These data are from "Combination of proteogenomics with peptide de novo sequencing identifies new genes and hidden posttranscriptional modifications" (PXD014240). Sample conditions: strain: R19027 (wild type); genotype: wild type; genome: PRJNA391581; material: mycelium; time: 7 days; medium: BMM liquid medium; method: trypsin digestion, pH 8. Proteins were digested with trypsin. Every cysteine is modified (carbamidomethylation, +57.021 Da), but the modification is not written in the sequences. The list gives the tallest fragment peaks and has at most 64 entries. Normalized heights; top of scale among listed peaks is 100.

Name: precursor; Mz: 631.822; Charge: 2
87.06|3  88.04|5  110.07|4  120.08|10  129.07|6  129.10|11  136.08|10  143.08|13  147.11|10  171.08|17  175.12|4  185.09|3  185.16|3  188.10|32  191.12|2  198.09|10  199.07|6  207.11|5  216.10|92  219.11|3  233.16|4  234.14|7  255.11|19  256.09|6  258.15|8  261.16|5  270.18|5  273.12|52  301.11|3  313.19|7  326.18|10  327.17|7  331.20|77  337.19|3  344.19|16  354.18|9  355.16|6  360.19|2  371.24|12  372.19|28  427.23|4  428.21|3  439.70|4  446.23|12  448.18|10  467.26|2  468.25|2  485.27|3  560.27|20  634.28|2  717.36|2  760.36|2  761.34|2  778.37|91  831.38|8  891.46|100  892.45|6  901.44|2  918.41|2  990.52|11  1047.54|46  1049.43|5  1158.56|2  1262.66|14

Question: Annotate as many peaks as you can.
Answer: 87.06 (a1), 88.04 (imm. D), 120.08 (imm. F), 129.10 (y1-H2O), 147.11 (y1), 185.09 (int. PS), 188.10 (a2), 191.12 (int. FA-CO), 198.09 (b2-H2O), 199.07 (b2-NH3), 216.10 (b2), 219.11 (int. FA), 233.16 (int. IF-CO), 234.14 (y2), 255.11 (b3-H2O), 256.09 (b3-NH3), 258.15 (int. TGV), 261.16 (int. IF), 270.18 (int. GVI), 273.12 (b3), 301.11 (int. AND), 313.19 (y3-H2O), 331.20 (y3), 344.19 (a4), 354.18 (b4-H2O), 355.16 (b4-NH3), 372.19 (b4), 428.21 (y4-H2O), 446.23 (y4), 448.18 (int. FAND), 467.26 (b5-H2O), 468.25 (b5-NH3), 485.27 (b5), 560.27 (y5), 760.36 (y7-H2O), 761.34 (y7-NH3), 778.37 (y7), 891.46 (y8), 990.52 (y9), 1047.54 (y10)

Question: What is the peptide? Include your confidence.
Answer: NTGVIFANDPSK
Assignment confidence: secure, 99%

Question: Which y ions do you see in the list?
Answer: y1, y2, y3, y4, y5, y7, y8, y9 and y10.

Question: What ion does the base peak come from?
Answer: The annotation at m/z 891.46 is y8, which stands for the last 8 residues (IFANDPSK), charge 1+.